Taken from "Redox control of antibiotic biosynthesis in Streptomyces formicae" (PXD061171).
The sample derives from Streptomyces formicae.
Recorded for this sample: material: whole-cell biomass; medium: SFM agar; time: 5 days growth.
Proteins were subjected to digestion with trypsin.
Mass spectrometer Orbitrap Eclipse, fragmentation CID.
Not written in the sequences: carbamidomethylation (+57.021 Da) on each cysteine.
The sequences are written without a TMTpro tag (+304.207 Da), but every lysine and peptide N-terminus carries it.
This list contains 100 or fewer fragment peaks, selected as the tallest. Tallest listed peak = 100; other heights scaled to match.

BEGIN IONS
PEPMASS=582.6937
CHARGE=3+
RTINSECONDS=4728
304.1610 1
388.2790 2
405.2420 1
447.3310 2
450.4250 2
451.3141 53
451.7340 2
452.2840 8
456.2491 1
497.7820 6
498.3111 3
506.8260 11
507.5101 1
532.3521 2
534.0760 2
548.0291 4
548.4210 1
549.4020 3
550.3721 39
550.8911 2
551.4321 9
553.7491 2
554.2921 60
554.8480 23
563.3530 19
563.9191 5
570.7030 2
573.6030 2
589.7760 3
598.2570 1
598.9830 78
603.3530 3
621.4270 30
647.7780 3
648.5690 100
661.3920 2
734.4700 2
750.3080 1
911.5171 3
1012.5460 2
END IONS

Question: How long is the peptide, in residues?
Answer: The peptide is 11 residues long.

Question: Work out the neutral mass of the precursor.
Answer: It comes to 1745.059 Da, via (m/z − 1.00728) × 3.

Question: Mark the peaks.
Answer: {"451.3141": "y1+ +K", "550.3721": "y2+ +V", "621.4270": "y3+ +A", "661.3920": "b4+", "911.5171": "b6+ +SY", "1012.5460": "b7+ +T"}

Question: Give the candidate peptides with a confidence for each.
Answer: SGVLSYTIAVK (confident)

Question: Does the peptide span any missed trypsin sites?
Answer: No site was missed.

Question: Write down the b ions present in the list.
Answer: b4, b6 and b7.

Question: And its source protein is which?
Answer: Peptidase M6-like domain-containing protein (KY5_8028c, A0A291QND1), residues 555 to 565.

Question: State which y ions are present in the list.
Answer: y1, y2 and y3.